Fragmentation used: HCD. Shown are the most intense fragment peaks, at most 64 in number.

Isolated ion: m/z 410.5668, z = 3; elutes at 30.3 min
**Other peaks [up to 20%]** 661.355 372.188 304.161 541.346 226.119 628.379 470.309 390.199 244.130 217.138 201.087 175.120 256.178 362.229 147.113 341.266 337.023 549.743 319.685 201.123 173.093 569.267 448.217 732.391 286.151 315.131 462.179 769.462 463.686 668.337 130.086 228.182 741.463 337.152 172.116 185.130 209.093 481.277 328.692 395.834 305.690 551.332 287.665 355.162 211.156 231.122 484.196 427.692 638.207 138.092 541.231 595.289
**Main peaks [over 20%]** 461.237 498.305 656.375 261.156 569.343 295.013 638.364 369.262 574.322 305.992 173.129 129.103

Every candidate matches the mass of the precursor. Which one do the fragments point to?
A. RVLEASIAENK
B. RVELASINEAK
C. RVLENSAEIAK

A: RVLEASIAENK. Match counts for b and y ions: 16 for A, 13 for B and 5 for C.

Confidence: confident, 99%
Assigned peaks:
147.113  y1
261.156  y2
390.199  y3
461.237  y4
231.122  y4^2
574.322  y5
287.665  y5^2
661.355  y6
732.391  y7
256.178  b2
369.262  b3
498.305  b4
569.343  b5
656.375  b6
328.692  b6^2
769.462  b7
129.103  y1-H2O
130.086  y1-NH3
244.130  y2-NH3
372.188  y3-H2O
481.277  b4-NH3
551.332  b5-H2O
638.364  b6-H2O
319.685  b6-H2O^2
228.182  a2
341.266  a3
470.309  a4
541.346  a5
628.379  a6
741.463  a7
173.093  internal EA-CO
173.129  internal SI-CO
185.130  internal IA
201.087  internal EA
201.123  internal SI
315.131  internal AEN